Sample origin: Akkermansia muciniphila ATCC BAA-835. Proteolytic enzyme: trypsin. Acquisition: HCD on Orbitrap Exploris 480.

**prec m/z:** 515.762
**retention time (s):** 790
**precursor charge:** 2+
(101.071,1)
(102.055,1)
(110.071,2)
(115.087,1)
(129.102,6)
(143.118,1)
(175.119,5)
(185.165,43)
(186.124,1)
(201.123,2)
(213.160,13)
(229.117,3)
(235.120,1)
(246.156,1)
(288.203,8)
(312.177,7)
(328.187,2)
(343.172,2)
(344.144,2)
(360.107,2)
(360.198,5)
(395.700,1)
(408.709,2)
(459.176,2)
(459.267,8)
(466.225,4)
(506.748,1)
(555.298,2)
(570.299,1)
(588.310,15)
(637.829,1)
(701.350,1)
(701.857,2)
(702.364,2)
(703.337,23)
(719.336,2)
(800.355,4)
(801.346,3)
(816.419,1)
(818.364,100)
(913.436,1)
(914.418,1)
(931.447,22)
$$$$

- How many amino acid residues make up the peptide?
  Its length is 9 residues.

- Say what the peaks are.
  175.119 [y1+]; 246.156 [y2+]; 360.198 [y3+]; 459.267 [y4+]; 588.310 [y5+]; 703.337 [y6+]; 818.364 [y7+]; 931.447 [y8+]; 466.225 [y8++]; 213.160 [b2+]; 328.187 [b3+]; 343.172 [y3-NH3+]; 570.299 [y5-H2O+]; 800.355 [y7-H2O+]; 913.436 [y8-H2O+]; 914.418 [y8-NH3+]; 185.165 [a2+]; 201.123 [int. LD-CO]; 229.117 [int. LD]; 344.144 [int. LDD]; 102.055 [Imm-E]

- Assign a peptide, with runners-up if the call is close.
  VLDDEVNAR
Certainty: firm

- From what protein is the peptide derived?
  2-alkenal reductase (Amuc_0669, B2UPX1), residues 425 to 433.

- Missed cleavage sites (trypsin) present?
  None were missed.